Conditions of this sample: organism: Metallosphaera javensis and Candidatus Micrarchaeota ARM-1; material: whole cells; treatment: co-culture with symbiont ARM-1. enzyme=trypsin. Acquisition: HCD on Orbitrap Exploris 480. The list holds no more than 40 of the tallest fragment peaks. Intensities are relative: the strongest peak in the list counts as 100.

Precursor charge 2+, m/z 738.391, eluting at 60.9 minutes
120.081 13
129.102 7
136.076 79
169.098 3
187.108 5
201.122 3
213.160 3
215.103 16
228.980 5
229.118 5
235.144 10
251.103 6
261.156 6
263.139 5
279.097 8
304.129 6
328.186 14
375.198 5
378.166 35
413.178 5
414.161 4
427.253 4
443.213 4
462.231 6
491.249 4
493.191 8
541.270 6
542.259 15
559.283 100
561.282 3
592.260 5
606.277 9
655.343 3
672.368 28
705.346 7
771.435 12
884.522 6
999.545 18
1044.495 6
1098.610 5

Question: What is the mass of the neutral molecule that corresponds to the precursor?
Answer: Using (m/z − 1.00728) × 2, the mass is 1474.767 Da.

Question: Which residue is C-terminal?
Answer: Lysine, written K.

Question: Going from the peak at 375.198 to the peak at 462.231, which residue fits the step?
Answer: With a residue mass of 87.032, serine (S) matches the gap of 87.033.

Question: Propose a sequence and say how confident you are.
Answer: VDYVDLVIPSNNK [0.99]

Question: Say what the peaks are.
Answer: 129.102 y1-H2O | 136.076 imm. Y | 187.108 a2 | 201.122 int. DL-CO | 213.160 int. LV | 215.103 b2 | 229.118 int. DL | 235.144 int. YV-CO | 251.103 int. DY-CO | 261.156 y2 | 263.139 int. YV | 279.097 int. DY | 328.186 int. VDL | 375.198 y3 | 378.166 b3 | 413.178 int. PSNN | 427.253 int. VDLV | 462.231 y4 | 491.249 int. YVDL | 493.191 int. DYVD | 541.270 y5-H2O | 542.259 y5-NH3 | 559.283 y5 | 592.260 b5 | 655.343 y6-NH3 | 672.368 y6 | 705.346 b6 | 771.435 y7 | 884.522 y8 | 999.545 y9 | 1098.610 y10

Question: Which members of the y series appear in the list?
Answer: y2, y3, y4, y5, y6, y7, y8, y9 and y10.

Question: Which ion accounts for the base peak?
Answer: Peak m/z 559.283 -> y5: the last 5 residues (PSNNK), charge 1+.

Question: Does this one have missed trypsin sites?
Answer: No site was missed.

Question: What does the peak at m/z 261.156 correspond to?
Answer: Ion: y2. m/z: 261.156. Corresponds to the last 2 residues (NK), charge 1+.